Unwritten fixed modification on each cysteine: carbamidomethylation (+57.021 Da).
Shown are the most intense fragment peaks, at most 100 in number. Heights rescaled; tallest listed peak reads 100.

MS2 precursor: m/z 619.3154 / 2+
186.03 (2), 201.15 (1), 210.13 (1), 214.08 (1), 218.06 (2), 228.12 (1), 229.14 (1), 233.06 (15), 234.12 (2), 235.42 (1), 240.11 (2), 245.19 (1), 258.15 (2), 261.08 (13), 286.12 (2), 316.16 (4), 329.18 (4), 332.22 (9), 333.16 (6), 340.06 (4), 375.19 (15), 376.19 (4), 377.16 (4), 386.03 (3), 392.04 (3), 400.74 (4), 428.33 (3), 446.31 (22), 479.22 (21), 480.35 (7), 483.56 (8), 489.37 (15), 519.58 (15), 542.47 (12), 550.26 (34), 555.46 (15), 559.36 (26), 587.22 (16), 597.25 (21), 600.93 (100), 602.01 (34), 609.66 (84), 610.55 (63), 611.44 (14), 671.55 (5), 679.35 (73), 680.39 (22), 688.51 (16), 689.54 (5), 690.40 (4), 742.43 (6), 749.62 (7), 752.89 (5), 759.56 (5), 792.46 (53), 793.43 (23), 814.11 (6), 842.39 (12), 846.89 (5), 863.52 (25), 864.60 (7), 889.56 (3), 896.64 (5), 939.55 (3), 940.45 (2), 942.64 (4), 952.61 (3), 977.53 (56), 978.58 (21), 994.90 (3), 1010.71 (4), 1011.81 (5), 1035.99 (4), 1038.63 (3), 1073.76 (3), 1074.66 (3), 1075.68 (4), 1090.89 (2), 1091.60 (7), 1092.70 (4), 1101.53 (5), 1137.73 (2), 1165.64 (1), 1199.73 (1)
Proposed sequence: FLNALEAM(ox)GGAK
Est. probability: 99%
Modified residues: oxidation on M8
Formula: C54H88N14O17S
Share of listed intensity explained: 50%
Backbone bonds with an ion: 9 of 11
Order not fixed by the main ion series: F1-L2
Ions assigned: 218.06 y2, 332.22 y4, 479.22 y5, 550.26 y6, 679.35 y7, 792.46 y8, 863.52 y9, 977.53 y10, 489.37 y10^2, 261.08 b2, 375.19 b3, 446.31 b4, 559.36 b5, 688.51 b6, 759.56 b7, 1091.60 b11, 201.15 y2-NH3, 258.15 y3-NH3, 428.33 b4-H2O, 542.47 b5-NH3, 742.43 b7-NH3, 233.06 a2, 376.19 b3 iso1, 480.35 y5 iso1, 680.39 y7 iso1, 689.54 b6 iso1, 793.43 y8 iso1, 864.60 y9 iso1, 978.58 y10 iso1, 1092.70 b11 iso1

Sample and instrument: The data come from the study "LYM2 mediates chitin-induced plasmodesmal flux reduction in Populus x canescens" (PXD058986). Species sampled: Populus tremula x Populus alba. Sample details: strain: INRA 717-1B4; material: leaf; extract: chitin bead affinity pull-down, SDS-PAGE gel slice in-gel tryptic digest. The protein sample was treated with trypsin for digestion. Mass spectrometer used: LTQ Orbitrap Velos. Expect fragment mass errors of up to 0.5 m/z.